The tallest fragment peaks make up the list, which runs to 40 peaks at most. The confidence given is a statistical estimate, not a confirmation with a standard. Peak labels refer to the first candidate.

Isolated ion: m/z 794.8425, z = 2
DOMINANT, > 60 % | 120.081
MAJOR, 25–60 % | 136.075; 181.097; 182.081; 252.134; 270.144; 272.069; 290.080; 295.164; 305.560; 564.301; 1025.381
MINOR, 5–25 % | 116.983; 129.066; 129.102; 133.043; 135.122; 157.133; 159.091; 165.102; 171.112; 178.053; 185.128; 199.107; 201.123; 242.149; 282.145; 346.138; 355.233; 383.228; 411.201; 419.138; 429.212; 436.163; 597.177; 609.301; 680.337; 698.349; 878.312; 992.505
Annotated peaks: 182.081 y1, 295.164 y2, 564.301 y5, 992.505 y9, 290.080 b2, 597.177 b4, 878.312 b7, 1025.381 b8, 272.069 b2-H2O, 419.138 b3-H2O, 157.133 internal AL-CO, 171.112 internal PT-CO, 181.097 internal PT-H2O, 185.128 internal AL, 199.107 internal PT, 252.134 internal PTA-H2O, 270.144 internal PTA, 282.145 internal PPS, 383.228 internal PTAL, 429.212 internal PPSF, 120.081 immonium F, 133.043 immonium C(cam), 136.075 immonium Y
Rank 1: EC(+57.02)FC(+57.02)PPSFPTALY
Confidence: 0.99
Mods: carbamidomethylation on C2 and carbamidomethylation on C4
Formula: C73H101N15O21S2
Calculated monoisotopic mass: 1587.6738 Da
Mass error: -2.1 ppm
Intensity explained: 70%
Bonds covered: 6 of 12
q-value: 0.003
Protein match: Keratocan (Kera, O35367)
Protein positions: 46-58
Neutral mass: 1587.670 Da
Residues the ladder does not order: E1-C2, F3-C4, P5-S7, P9-A11

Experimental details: Sample: Mus musculus. Bone/cartilage: DTT/IAA, 4 M GuHCl, trypsin; plasma and cryomilled skin: urea/SDS extraction, methanol/chloroform precipitation, trypsin; C18 SPE. Nano-LC (50 cm EASY-Spray, 60 min gradient) on Orbitrap Fusion Lumos or Q Exactive HF. Experimental condition: treatment: pulsed SILAC heavy lysine diet. Peptides were generated by digestion with trypsin. Fragmented using HCD.